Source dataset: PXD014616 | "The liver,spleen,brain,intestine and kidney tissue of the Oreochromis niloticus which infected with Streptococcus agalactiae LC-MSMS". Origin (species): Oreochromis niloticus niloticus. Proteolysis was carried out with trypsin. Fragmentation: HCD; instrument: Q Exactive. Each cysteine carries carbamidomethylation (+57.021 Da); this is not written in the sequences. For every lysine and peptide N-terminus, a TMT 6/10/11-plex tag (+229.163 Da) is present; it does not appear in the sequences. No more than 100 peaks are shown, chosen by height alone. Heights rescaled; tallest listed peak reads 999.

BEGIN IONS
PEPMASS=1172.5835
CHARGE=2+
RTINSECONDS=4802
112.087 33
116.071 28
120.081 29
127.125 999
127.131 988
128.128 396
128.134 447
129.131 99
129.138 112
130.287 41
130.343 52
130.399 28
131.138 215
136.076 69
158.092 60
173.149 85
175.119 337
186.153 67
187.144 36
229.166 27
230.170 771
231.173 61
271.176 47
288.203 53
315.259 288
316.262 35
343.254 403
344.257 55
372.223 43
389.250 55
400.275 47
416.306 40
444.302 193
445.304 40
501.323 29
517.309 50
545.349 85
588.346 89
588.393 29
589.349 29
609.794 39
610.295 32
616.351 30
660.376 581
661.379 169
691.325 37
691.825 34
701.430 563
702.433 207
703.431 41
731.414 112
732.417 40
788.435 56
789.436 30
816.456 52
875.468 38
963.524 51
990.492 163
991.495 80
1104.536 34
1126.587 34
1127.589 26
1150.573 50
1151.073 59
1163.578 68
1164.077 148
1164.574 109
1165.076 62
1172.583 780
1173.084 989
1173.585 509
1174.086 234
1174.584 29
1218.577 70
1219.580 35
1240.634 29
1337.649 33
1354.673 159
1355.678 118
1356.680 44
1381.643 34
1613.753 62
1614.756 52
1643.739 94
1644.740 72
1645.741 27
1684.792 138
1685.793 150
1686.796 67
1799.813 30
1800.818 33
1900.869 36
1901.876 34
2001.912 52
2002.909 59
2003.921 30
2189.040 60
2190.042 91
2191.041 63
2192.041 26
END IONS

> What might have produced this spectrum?
LTTDAGSDNNYFDLAQTLR (prob. 99%)

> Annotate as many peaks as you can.
112.087 immonium R-NH3, 120.081 immonium F, 127.125 tag reporter, 127.131 tag reporter, 128.128 tag reporter, 128.134 tag reporter, 129.131 tag reporter, 129.138 tag reporter, 131.138 tag reporter, 136.076 immonium Y, 158.092 y1-NH3, 175.119 y1, 230.170 tag ion, 231.173 tag ion isotope, 271.176 y2-NH3, 288.203 y2, 315.259 a1, 316.262 a1 isotope, 343.254 b1, 344.257 b1 isotope, 372.223 y3-NH3, 389.250 y3, 416.306 a2, 444.302 b2, 445.304 b2 isotope, 517.309 y4, 545.349 b3, 588.346 y5, 589.349 y5 isotope, 660.376 b4, 661.379 b4 isotope, 701.430 y6, 702.433 y6 isotope, 703.431 y6 2nd isotope, 731.414 b5, 732.417 b5 isotope, 788.435 b6, 789.436 b6 isotope, 816.456 y7, 875.468 b7, 963.524 y8, 990.492 b8, 991.495 b8 isotope, 1104.536 b9, 1126.587 y9, 1127.589 y9 isotope, 1163.578 precursor-H2O++, 1164.077 precursor-NH3++, 1164.574 precursor-NH3++ isotope, 1165.076 precursor-NH3++ 2nd isotope, 1172.583 precursor++, 1173.084 precursor++ isotope, 1173.585 precursor++ 2nd isotope, 1174.086 precursor++ 3rd isotope, 1218.577 b10, 1219.580 b10 isotope, 1240.634 y10, 1337.649 y11-NH3, 1354.673 y11, 1355.678 y11 isotope, 1356.680 y11 2nd isotope, 1381.643 b11, 1613.753 y14, 1614.756 y14 isotope, 1643.739 b13, 1644.740 b13 isotope, 1645.741 b13 2nd isotope, 1684.792 y15, 1685.793 y15 isotope, 1686.796 y15 2nd isotope, 1799.813 y16, 1800.818 y16 isotope, 1900.869 y17, 1901.876 y17 isotope, 2001.912 y18, 2002.909 y18 isotope, 2003.921 y18 2nd isotope

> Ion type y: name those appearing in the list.
y1, y2, y3, y4, y5, y6, y7, y8, y9, y10, y11, y14, y15, y16, y17 and y18.

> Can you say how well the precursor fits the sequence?
m/z calculated: 1172.5846. Resulting error: -0.9 ppm.

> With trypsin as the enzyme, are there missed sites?
Count: 0.